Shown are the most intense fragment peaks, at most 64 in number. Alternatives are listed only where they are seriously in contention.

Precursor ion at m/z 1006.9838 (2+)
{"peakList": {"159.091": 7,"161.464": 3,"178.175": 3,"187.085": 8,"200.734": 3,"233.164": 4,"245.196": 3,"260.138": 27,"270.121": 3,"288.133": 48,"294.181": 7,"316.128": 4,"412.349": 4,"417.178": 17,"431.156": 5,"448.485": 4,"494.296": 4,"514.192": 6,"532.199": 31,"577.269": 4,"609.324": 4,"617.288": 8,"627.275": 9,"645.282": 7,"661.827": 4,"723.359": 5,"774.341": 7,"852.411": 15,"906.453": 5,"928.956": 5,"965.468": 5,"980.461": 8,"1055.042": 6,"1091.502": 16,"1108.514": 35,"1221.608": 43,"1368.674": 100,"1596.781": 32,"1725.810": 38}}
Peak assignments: y2 +FK = 294.181; y4 +SI = 494.296; y5 +D = 609.324; y6 +N = 723.359; y7 +E = 852.411; y8 +Q = 980.461; y9 +Q = 1108.514; y10 +I = 1221.608; y11 +F = 1368.674; y13 +DI = 1596.781; y14 +E = 1725.810; b2 +TW = 288.133; b3 +E = 417.178; b4 +D = 532.199; b5 +I = 645.282; y9-NH3 = 1091.502; b2-H2O = 270.121; b4-H2O = 514.192; b5-H2O = 627.275; b6-H2O = 774.341; a2 = 260.138; a5 = 617.288; int WE = 316.128; int WED = 431.156; imm. W = 159.091
Candidates:
#1 TWEDIFIQQENDSIFK, very high, 99%
Modifications: none
Molecular formula: C92H133N21O30
Backbone bonds with an ion: 12 of 15
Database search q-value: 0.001
Termini: one end was not made by the enzyme

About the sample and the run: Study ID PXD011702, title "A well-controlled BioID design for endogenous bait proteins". Biological source: Homo sapiens. HCT116 cells, doxorubicin 1 µM and biotin 50 µM for 24 h, RIPA lysis, streptavidin bead enrichment of biotinylated proteins, on-bead trypsin digestion, label-free LC-MS/MS on Q Exactive (HCD). The sample: strain: HCT116; material: cells; treatment: doxorubicin and biotin; dose: doxorubicin 1 µM; biotin 50 µM; time: 24 h; medium: McCoy's 5A with dialyzed FBS; extract: streptavidin enrichment of biotinylated proteins. The protease used was trypsin. The measurements were made on Q Exactive. These are deconvoluted peaks, so an ion of higher charge, the precursor included, can appear at its 1+ m/z.